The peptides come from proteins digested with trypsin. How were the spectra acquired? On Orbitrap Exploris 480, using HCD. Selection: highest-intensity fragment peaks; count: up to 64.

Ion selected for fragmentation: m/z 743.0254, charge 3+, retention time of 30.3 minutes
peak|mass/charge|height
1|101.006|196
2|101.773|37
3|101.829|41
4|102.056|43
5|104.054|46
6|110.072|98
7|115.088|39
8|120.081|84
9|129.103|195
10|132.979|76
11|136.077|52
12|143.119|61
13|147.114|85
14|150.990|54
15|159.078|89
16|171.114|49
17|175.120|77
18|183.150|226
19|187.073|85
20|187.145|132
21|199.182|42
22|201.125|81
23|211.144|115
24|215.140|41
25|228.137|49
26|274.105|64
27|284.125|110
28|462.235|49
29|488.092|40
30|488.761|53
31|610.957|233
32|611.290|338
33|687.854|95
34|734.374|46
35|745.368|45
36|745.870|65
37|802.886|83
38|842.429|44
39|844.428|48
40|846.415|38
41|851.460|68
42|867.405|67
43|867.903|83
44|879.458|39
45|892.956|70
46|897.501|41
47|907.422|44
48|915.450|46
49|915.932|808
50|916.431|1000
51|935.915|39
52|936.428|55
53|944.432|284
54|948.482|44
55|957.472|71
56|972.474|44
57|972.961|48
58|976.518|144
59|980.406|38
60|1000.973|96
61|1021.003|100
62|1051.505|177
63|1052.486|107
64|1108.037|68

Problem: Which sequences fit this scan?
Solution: GEPLPEDDTVAHDFELMRR
Assignment confidence: 0.99
Other contenders: none in contention

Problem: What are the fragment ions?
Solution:
- 102.056: imm(E)
- 104.054: imm(M)
- 110.072: imm(H)
- 120.081: imm(F)
- 159.078: a(2)
- 175.120: y(1)
- 187.073: b(2)
- 284.125: b(3)
- 687.854: y(11) 2+
- 745.368: y(12) 2+
- 745.870: y(12) 2+ iso1
- 802.886: y(13) 2+
- 851.460: y(6)
- 867.405: y(14) 2+
- 867.903: y(14) 2+ iso1
- 907.422: y(15)-NH3 2+
- 915.932: y(15) 2+
- 916.431: y(15) 2+ iso1
- 948.482: y(7)-H2O
- 972.474: y(16) 2+
- 1021.003: y(17) 2+

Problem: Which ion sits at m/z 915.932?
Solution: The m/z 915.932 peak is y(15) 2+, meaning the last 15 residues (PEDDTVAHDFELMRR), charge 2+.